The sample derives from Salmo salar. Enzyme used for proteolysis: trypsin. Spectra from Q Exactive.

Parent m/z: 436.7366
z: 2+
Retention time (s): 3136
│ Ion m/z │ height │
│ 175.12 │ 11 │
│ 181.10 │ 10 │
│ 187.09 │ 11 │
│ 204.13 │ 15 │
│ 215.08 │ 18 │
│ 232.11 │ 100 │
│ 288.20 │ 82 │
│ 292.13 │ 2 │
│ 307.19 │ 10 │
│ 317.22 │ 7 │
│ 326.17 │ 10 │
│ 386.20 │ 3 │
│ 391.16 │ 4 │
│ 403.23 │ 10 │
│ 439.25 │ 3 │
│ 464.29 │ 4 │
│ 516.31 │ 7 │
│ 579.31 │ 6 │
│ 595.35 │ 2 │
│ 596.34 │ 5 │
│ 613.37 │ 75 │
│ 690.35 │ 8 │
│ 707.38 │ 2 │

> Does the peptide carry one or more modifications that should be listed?
Yes. What should be reported: carbamidomethylation on C1.

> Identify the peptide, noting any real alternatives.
{"C[+57.0215]VPIDLR": "confident, 99%"}

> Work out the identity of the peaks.
175.12 (y1), 232.11 (a2), 288.20 (y2), 307.19 (y5 2+), 326.17 (internal-PID), 386.20 (y3-NH3), 403.23 (y3), 439.25 (internal-PIDL), 516.31 (y4), 595.35 (y5-H2O), 596.34 (y5-NH3), 613.37 (y5)

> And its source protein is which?
Complement component C8 beta chain (c8b, A0A1S3R506), residues 784 to 790.

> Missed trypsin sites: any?
None.